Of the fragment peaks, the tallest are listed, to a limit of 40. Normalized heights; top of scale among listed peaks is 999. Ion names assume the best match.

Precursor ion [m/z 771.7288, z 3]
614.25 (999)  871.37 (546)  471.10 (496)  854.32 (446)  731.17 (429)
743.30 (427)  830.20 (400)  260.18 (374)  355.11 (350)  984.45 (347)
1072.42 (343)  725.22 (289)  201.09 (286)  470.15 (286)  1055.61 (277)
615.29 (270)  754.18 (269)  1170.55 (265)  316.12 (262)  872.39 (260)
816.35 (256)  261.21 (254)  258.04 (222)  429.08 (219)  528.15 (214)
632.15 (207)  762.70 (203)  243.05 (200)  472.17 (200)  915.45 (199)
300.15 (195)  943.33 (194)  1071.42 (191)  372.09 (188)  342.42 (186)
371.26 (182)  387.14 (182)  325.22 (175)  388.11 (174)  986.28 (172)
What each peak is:
mz,ion
614.25,y5
871.37,y7
854.32,y7-NH3
731.17,b6
743.30,y6
830.20,b7
260.18,y2
984.45,y8
725.22,y6-H2O
1055.61,y9
615.29,y5 M+1
1170.55,y10
872.39,y7 M+1
528.15,y9^2
632.15,b5
243.05,b2-H2O or y2-NH3
943.33,b8
372.09,y6^2
ID: MENQEVVLSIDAIQEPEQIK (99%)
Formula: C99H165N25O36S
Calculated mass: 2312.1570 Da
Precursor mass error: +3.3 ppm
Explained intensity: 54%
Cleavages seen: 11 of 19
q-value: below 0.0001
Protein: Intracellular proteinase inhibitor (ipi, P39804)
Location: 1-20
Taxon: Bacillus subtilis
Measured neutral mass: 2312.165 Da
Order not fixed by the main ion series: M1-E5, S9-I10, P16-Q18, I19-K20

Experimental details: The sample is from Bacillus subtilis subsp. subtilis NCIB 3610 = ATCC 6051 = DSM 10. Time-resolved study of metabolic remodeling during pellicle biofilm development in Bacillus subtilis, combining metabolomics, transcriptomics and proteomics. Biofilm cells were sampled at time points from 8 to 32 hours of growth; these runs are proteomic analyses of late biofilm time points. Sample conditions: strain: NCIB 3610; material: pellicle biofilm cells; time: 32 h. Proteolytic enzyme: trypsin. Peptide fragmentation: HCD. Fragment masses are of low resolution, good to about 0.5 m/z.